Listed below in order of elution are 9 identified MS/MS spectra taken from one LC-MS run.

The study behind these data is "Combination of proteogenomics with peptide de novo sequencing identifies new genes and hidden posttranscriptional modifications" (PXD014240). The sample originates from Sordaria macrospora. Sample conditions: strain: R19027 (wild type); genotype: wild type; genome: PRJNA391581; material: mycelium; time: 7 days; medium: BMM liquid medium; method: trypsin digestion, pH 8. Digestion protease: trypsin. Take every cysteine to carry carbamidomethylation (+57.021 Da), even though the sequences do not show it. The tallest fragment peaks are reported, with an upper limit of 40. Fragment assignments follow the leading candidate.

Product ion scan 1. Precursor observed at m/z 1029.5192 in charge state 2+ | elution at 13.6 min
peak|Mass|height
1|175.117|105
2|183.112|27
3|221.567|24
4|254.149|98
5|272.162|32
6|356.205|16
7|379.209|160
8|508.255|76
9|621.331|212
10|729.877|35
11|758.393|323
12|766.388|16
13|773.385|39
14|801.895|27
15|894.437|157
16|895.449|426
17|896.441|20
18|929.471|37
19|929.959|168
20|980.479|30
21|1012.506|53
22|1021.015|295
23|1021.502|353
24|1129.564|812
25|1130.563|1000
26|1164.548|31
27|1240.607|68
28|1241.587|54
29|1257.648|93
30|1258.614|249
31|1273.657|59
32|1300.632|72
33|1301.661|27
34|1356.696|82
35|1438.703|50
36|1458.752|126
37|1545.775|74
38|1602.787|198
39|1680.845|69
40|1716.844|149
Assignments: 175.12 [y1] | 379.21 [y3] | 508.26 [y4] | 621.33 [y5] | 758.39 [y6] | 895.45 [y7] | 1129.56 [y9] | 1257.65 [y10] | 1356.70 [y11] | 272.16 [b3] | 929.47 [b10] | 1300.63 [b13] | 1240.61 [y10-NH3] | 183.11 [b2-H2O] | 254.15 [b3-H2O] | 1021.02 [precursor-NH3^2] | 1130.56 [y9 isotope]
Assignment: VTAANGSTVQPHHHLEGFR, 0.99

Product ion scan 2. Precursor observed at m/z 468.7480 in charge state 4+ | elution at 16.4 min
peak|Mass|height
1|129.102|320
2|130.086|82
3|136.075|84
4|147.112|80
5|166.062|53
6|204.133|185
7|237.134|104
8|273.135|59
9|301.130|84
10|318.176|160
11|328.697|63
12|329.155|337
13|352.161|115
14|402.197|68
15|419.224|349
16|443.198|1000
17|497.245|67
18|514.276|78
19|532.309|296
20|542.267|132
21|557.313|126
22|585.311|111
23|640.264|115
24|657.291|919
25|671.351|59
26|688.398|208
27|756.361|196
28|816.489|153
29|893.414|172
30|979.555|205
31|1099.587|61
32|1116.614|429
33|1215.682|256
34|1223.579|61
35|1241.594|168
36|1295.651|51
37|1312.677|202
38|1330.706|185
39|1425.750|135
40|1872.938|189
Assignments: 147.11 [y1] | 204.13 [y2] | 318.18 [y3] | 419.22 [y4] | 532.31 [y5] | 688.40 [y7] | 816.49 [y8] | 979.56 [y9] | 1116.61 [y10] | 1215.68 [y11] | 1330.71 [y12] | 329.16 [b3] | 443.20 [b4] | 542.27 [b5] | 657.29 [b6] | 756.36 [b7] | 893.41 [b8] | 1241.59 [b11] | 129.10 [y1-H2O] | 130.09 [y1-NH3] | 402.20 [y4-NH3] | 1099.59 [y10-NH3] | 640.26 [b6-NH3] | 1223.58 [b11-H2O] | 237.13 [int VH] | 273.14 [int HY-CO] | 301.13 [int HY] | 352.16 [int DVH] | 136.08 [imm. Y]
Assignment: RGDNVDVHYKGVLTNGK, 0.99

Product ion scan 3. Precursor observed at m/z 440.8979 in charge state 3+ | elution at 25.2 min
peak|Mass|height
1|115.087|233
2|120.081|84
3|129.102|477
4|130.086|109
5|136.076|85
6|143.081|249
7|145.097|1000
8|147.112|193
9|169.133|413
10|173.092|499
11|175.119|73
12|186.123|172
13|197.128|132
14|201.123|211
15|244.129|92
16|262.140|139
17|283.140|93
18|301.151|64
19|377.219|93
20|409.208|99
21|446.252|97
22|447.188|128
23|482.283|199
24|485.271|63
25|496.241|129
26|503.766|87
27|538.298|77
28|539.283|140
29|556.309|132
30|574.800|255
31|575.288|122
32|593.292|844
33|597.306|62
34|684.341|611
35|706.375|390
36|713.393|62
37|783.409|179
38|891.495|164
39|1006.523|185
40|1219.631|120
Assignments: 147.11 [y1] | 262.14 [y2] | 409.21 [y3] | 496.24 [y4] | 593.29 [y5] | 706.38 [y6] | 891.50 [y8] | 446.25 [y8^2] | 1006.52 [y9] | 503.77 [y9^2] | 539.28 [y10^2] | 574.80 [y11^2] | 1219.63 [y12] | 173.09 [b2] | 244.13 [b3] | 129.10 [y1-H2O] | 130.09 [y1-NH3] | 575.29 [y5-H2O] | 145.10 [a2] | 115.09 [int AA-CO] | 143.08 [int AA] | 186.12 [int GK] | 301.15 [int DGK] | 447.19 [int PSFD] | 120.08 [imm. F]
Assignment: TAAADGKLPSFDK, 0.99

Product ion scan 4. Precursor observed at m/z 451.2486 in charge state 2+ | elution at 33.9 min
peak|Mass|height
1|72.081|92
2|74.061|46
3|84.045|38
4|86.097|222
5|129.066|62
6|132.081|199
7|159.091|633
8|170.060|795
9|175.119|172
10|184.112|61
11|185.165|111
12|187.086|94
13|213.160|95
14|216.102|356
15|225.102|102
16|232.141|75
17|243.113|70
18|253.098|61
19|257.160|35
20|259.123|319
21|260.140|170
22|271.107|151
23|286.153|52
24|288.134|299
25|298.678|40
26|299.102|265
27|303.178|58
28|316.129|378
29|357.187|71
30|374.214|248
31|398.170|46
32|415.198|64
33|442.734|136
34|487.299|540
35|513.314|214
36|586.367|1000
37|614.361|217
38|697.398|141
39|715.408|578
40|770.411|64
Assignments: 175.12 [y1] | 303.18 [y2] | 374.21 [y3] | 487.30 [y4] | 586.37 [y5] | 715.41 [y6] | 316.13 [b2] | 415.20 [b3] | 286.15 [y2-NH3] | 357.19 [y3-NH3] | 697.40 [y6-H2O] | 288.13 [a2] | 442.73 [precursor-NH3^2] | 185.17 [int VL-CO] | 213.16 [int VL] | 72.08 [imm. V] | 84.05 [imm. E-H2O] | 86.10 [imm. L/I] | 159.09 [imm. W]
Assignment: WEVLAQR, 0.99

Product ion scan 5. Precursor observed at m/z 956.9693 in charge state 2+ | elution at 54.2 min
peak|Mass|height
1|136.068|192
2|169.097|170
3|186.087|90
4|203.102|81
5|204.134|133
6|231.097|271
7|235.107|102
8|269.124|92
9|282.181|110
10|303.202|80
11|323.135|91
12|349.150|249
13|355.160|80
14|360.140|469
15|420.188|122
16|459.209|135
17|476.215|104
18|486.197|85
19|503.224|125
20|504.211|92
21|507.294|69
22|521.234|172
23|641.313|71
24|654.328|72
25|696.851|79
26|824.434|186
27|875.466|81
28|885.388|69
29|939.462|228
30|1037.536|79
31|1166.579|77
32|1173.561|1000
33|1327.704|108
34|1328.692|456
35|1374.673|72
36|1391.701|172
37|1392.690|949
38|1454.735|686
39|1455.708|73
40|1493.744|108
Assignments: 204.13 [y2] | 303.20 [y3] | 507.29 [y5] | 654.33 [y6] | 824.43 [y8] | 1037.54 [y10] | 1391.70 [y13] | 235.11 [b2] | 349.15 [b3] | 420.19 [b4] | 521.23 [b5] | 1327.70 [y13-CH4SO] | 1374.67 [y13-NH3] | 503.22 [b5-H2O] | 504.21 [b5-NH3] | 355.16 [int PEQ]
Assignment: YANATPEQVNGLM(+15.99)GFVGK selected as M+1, 0.90

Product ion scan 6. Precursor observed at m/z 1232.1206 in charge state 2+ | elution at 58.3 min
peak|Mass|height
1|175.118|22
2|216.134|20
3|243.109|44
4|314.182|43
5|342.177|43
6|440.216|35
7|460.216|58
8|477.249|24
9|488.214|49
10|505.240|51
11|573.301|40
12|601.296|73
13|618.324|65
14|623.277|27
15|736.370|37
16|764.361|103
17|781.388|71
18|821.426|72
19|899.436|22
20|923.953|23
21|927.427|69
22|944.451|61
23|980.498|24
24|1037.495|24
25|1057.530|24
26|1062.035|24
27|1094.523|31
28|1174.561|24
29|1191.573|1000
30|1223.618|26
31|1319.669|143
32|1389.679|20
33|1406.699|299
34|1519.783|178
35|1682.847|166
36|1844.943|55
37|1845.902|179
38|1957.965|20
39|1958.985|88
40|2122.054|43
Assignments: 175.12 [y1] | 821.43 [y7] | 1037.50 [y9] | 1094.52 [y10] | 1191.57 [y11] | 1319.67 [y12] | 1406.70 [y13] | 1519.78 [y14] | 1682.85 [y15] | 1845.90 [y16] | 1958.99 [y17] | 2122.05 [y18] | 243.11 [b3] | 342.18 [b4] | 505.24 [b5] | 618.32 [b6] | 781.39 [b7] | 944.45 [b8] | 1057.53 [b9] | 1389.68 [y13-NH3] | 488.21 [b5-NH3] | 601.30 [b6-NH3] | 764.36 [b7-NH3] | 927.43 [b8-NH3] | 314.18 [a4] | 216.13 [int SK] | 440.22 [int YLY]
Assignment: AGNVYLYYLSKPGSEGYANIQR, 0.99

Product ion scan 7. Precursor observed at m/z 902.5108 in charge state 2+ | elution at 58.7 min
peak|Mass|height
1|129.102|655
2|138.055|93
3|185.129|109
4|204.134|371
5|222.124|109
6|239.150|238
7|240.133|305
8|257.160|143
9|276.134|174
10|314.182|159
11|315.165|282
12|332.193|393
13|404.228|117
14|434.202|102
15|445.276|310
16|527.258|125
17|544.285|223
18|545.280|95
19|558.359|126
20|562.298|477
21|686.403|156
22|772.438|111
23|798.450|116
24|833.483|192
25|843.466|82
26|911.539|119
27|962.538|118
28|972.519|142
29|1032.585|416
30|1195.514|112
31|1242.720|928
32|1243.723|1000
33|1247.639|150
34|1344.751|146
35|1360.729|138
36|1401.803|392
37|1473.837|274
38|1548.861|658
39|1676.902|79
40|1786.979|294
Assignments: 204.13 [y2] | 332.19 [y3] | 445.28 [y4] | 558.36 [y5] | 833.48 [y7] | 1032.59 [y9] | 1242.72 [y11] | 257.16 [b2] | 404.23 [b3] | 562.30 [b5] | 772.44 [b7] | 843.47 [b8] | 129.10 [y1-H2O] | 314.18 [y3-H2O] | 315.17 [y3-NH3] | 239.15 [b2-H2O] | 240.13 [b2-NH3] | 544.29 [b5-H2O] | 185.13 [int IA] | 276.13 [int QF] | 434.20 [int QFGT] | 1243.72 [y11 isotope]
Assignment: KQFGTPIAQFQLLQGK, 0.99

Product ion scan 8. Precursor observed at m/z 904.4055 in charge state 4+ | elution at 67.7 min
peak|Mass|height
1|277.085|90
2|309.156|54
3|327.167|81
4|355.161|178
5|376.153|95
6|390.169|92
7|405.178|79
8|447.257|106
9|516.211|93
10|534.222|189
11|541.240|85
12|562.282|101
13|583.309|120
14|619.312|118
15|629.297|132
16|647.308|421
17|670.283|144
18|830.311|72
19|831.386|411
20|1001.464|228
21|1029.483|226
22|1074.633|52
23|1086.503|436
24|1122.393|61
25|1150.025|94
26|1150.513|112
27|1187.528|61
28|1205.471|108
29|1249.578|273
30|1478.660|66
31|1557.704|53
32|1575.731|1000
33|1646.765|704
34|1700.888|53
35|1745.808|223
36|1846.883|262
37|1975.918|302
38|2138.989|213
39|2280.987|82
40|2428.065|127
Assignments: 447.26 [y4] | 562.28 [y5] | 831.39 [y8] | 1029.48 [y10] | 1086.50 [y11] | 1249.58 [y12] | 1478.66 [y14] | 1575.73 [y15] | 1646.77 [y16] | 1846.88 [y18] | 1975.92 [y19] | 2138.99 [y20] | 1150.03 [y21^2] | 2428.07 [y22] | 405.18 [b4] | 534.22 [b5] | 647.31 [b6] | 1001.46 [b9] | 1187.53 [b10] | 1557.70 [y15-H2O] | 2280.99 [y21-H2O] | 516.21 [b5-H2O] | 583.31 [b6-CH4SO] | 629.30 [b6-H2O] | 619.31 [a6] | 277.09 [int M(+15.99)E] | 309.16 [int PTQ-H2O] | 327.17 [int PTQ] | 355.16 [int PEQ] | 376.15 [int VM(+15.99)E] | 390.17 [int M(+15.99)EL] | 541.24 [int PEQW] | 670.28 [int PEQWE] | 830.31 [int PEQWEC]
Assignment: SAVM(+15.99)ELPEQWECYETVAPTQYGPTPGDDGKDK, 0.99

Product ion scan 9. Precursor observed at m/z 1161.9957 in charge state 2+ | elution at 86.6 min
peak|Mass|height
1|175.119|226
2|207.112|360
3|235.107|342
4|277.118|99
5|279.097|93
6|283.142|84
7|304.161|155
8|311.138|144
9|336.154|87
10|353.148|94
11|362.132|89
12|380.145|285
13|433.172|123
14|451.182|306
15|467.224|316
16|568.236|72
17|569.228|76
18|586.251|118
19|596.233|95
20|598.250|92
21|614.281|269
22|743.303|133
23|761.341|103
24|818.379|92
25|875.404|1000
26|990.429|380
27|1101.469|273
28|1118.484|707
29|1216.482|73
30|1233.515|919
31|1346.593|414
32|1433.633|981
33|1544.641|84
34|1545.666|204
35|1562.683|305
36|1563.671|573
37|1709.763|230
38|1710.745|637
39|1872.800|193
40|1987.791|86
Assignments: 175.12 [y1] | 304.16 [y2] | 467.22 [y3] | 818.38 [y6] | 875.40 [y7] | 990.43 [y8] | 1118.48 [y9] | 1233.52 [y10] | 1346.59 [y11] | 1433.63 [y12] | 1562.68 [y13] | 1709.76 [y14] | 1872.80 [y15] | 235.11 [b2] | 336.15 [b3] | 451.18 [b4] | 1101.47 [y9-NH3] | 1216.48 [y10-NH3] | 1545.67 [y13-NH3] | 433.17 [b4-H2O] | 596.23 [b5-H2O] | 743.30 [b6-H2O] | 207.11 [a2] | 277.12 [int FE] | 279.10 [int DY] | 283.14 [int YF-CO] | 311.14 [int YF] | 362.13 [int YTD-H2O] | 380.15 [int YTD]
Assignment: AYTDYFESLDQDGGFFYER, 0.99